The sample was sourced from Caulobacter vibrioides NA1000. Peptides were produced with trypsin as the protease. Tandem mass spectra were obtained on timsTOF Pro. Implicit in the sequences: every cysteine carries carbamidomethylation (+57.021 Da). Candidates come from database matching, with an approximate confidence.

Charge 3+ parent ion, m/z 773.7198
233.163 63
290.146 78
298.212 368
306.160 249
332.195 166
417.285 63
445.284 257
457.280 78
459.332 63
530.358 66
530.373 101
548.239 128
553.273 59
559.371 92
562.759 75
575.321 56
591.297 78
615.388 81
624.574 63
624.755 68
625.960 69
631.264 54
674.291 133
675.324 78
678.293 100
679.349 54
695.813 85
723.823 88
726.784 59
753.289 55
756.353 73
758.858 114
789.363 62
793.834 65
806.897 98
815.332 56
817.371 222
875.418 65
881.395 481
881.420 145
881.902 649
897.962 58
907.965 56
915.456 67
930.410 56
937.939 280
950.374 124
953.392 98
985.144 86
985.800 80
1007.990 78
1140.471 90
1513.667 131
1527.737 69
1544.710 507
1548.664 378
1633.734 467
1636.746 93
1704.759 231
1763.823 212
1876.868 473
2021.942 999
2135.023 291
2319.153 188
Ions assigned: 306.160 (y2 +MR); 678.293 (y5 +EQD); 1140.471 (y9); 695.813 (y11^2 +IH); 1633.734 (y14 +GSV); 817.371 (y14^2); 1704.759 (y15 +A); 881.395 (y16^2 +G); 937.939 (y17^2 +L); 2021.942 (y18 +F); 2135.023 (y19 +L); 298.212 (b3 +ALL); 445.284 (b4 +F); 615.388 (b6 +LG); 417.285 (a4); 2319.153 (precursor); 881.902 (y16^2+i)
Rank 1: ALLFLGAGSVIHGMHHEQDMR, almost certain
Modifications: none
Error: -1.6 ppm
Explained intensity: 50%
Cleavages seen: 10 of 20
Protein match: NADH-quinone oxidoreductase chain L (nuoL, A0A0H3C8S0)
Observed mass: 2318.138 Da